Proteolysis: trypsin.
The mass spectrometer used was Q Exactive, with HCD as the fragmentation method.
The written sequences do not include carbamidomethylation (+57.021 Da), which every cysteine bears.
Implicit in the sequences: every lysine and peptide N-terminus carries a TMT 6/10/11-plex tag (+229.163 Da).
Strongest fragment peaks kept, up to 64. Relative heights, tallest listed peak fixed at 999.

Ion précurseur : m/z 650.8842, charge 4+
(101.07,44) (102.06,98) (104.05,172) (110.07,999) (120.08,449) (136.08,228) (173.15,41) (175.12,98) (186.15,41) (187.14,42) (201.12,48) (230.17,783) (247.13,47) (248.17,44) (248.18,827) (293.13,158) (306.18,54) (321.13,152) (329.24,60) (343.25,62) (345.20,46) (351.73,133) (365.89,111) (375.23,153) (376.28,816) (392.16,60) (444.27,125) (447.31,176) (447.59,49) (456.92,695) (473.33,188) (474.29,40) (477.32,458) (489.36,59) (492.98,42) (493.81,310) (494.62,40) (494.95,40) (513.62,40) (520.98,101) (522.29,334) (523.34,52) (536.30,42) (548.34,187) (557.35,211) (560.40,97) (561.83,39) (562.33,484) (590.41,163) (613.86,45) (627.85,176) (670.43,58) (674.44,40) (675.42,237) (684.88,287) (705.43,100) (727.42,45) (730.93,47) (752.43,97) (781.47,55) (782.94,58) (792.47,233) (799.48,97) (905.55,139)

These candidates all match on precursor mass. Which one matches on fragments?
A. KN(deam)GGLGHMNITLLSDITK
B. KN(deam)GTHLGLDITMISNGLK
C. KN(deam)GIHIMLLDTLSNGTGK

A fits best.

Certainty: 98%
Peak labels:
- 104.05: immonium M
- 110.07: immonium H
- 201.12: internal LS
- 230.17: tag ion
- 351.73: b(2)^2
- 375.23: b(7)^3
- 376.28: y(1)
- 456.92: b(9)^3
- 477.32: y(2)
- 493.81: b(6)^2
- 494.62: b(10)^3
- 494.95: b(10)^3 13C
- 562.33: b(7)^2
- 590.41: y(3)
- 627.85: b(8)^2
- 684.88: b(9)^2
- 705.43: y(4)
- 782.94: b(11)-H2O^2
- 792.47: y(5)
- 799.48: b(4)-NH3
- 905.55: y(6)